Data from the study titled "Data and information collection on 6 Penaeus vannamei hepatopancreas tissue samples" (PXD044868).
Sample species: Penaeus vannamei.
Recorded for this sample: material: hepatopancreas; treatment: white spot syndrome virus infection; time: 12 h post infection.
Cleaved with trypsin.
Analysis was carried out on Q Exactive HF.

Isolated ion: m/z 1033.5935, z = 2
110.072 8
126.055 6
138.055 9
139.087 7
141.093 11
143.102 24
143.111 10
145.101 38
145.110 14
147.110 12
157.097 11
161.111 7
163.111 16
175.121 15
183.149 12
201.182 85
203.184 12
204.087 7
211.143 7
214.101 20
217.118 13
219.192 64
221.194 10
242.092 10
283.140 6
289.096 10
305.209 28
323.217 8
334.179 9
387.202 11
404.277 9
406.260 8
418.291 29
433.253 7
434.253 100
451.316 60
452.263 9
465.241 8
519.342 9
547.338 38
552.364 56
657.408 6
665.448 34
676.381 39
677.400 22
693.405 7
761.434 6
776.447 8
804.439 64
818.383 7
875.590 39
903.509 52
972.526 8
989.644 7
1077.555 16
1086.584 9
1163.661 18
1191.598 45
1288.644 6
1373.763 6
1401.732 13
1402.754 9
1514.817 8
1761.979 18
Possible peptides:
1. [iTRAQ8plex]-EIEQVC[Propionamide]NPIITK[iTRAQ8plex]	90%
Calculated mass: 2065.1703 Da
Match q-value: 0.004
Fragment ions: y1+ +K[iTRAQ8plex] at 451.316; y2+ +T at 552.364; y3+ +I at 665.448; y5+ +PI at 875.590; y7+ +C[Propionamide]N at 1163.661; b1+ +[iTRAQ8plex]-E at 434.253; b2+ +I at 547.338; b3+ +E at 676.381; b4+ +Q at 804.439; b5+ +V at 903.509; b6+ +C[Propionamide] at 1077.555; b7+ +N at 1191.598; b8+ +P at 1288.644; b9+ +I at 1401.732; b10+ +I at 1514.817; y9-NH3+ at 1373.763; a1+ at 406.260; a2+ at 519.342; a4+ at 776.447; internal PI-CO at 183.149; internal PI at 211.143; internal C[Propionamide]N at 289.096; tag ion at 305.209